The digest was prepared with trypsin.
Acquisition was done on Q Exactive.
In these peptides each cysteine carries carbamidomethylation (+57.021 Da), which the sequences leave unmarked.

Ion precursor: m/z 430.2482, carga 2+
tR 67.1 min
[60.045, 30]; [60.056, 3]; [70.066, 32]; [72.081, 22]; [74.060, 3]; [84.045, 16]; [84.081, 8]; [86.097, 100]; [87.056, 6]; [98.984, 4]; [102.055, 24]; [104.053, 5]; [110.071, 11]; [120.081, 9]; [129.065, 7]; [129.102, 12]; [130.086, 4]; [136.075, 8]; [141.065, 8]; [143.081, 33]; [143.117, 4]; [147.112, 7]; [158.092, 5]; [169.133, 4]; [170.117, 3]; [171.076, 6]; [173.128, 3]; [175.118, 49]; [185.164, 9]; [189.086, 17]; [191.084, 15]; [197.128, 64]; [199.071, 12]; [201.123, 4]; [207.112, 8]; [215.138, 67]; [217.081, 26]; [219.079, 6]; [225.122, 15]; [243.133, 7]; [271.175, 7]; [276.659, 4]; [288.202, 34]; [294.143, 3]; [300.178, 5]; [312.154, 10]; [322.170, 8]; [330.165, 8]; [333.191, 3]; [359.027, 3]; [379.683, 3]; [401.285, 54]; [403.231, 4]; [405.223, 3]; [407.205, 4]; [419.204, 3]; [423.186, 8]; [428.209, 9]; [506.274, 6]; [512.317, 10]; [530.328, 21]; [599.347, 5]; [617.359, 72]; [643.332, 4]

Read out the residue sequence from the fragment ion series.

From precursor m/z 430.2482 and charge 2+, the neutral mass comes to 858.482 Da.

The y ions, taken from the C-terminus, build up from water plus a proton (19.018):
y1 175.118: +156.100 = R
y2 288.202: +113.084 = L/I
y3 401.285: +113.083 = L/I
y4 530.328: +129.043 = E
y5 617.359: +87.031 = S
Step from the final y ion to the whole peptide (MH+): 242.13 = tentatively E + L/I, or K + N, order unknown

b-ion series, N-terminus onward, starting at 1.007 (a proton):
b2 243.133: +242.126 = tentatively E + L/I, or K + N, order unknown
b3 330.165: +87.032 = S

Partial sequence: [242.126 Da]SELLR. Any L could be I.

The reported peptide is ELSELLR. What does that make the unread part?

- EL: calculated 242.127, observed 242.126
Total: 858.481 Da calculated, 858.482 Da from the precursor.

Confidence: 99%
Labelled peaks: 175.118 -> y1+ +R | 288.202 -> y2+ +L | 401.285 -> y3+ +L | 530.328 -> y4+ +E | 617.359 -> y5+ +S | 243.133 -> b2+ +EL | 330.165 -> b3+ +S | 158.092 -> y1-NH3+ | 271.175 -> y2-NH3+ | 512.317 -> y4-H2O+ | 599.347 -> y5-H2O+ | 300.178 -> y5-H2O++ | 225.122 -> b2-H2O+ | 312.154 -> b3-H2O+ | 102.055 -> a1+ | 215.138 -> a2+ | 173.128 -> int LS-CO | 189.086 -> int SE-CO | 199.071 -> int SE-H2O | 201.123 -> int LS | 217.081 -> int SE | 60.045 -> immonium S | 84.045 -> immonium E-H2O | 86.097 -> immonium L/I